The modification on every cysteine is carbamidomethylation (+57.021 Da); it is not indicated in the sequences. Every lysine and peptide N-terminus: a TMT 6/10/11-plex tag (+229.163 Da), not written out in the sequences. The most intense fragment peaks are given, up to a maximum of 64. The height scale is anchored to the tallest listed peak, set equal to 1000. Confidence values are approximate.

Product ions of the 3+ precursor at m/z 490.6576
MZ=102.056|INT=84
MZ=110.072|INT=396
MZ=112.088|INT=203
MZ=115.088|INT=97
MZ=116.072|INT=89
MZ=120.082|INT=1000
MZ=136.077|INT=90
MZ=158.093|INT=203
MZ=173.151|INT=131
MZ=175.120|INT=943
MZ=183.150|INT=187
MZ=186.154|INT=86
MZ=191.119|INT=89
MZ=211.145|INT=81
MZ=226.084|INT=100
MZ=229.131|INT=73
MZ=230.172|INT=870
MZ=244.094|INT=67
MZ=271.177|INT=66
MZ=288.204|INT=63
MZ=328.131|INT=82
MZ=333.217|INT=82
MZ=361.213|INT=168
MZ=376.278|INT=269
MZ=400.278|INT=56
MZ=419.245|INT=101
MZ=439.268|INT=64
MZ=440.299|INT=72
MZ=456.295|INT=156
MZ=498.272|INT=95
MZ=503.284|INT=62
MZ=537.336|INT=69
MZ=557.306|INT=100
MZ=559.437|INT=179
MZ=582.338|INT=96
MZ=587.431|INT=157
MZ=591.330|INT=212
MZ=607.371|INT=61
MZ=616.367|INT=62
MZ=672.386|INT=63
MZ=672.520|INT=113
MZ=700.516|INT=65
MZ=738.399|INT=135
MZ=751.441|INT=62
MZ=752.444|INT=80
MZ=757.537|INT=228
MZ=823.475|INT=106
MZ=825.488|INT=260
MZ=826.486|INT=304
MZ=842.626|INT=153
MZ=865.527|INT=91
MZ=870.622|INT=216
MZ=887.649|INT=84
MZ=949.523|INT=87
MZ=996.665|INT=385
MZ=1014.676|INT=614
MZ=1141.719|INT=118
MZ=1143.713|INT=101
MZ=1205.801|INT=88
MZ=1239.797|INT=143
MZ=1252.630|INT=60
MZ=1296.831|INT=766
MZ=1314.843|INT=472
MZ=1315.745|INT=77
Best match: unidentified
Neutral mass: 1468.951 Da

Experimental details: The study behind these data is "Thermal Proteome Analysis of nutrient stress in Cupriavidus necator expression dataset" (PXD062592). Species: Cupriavidus necator H16. Digested with trypsin. Spectra were acquired on Q Exactive. The peak lists were processed by MaxQuant, which moves fragments of known charge to their 1+ m/z.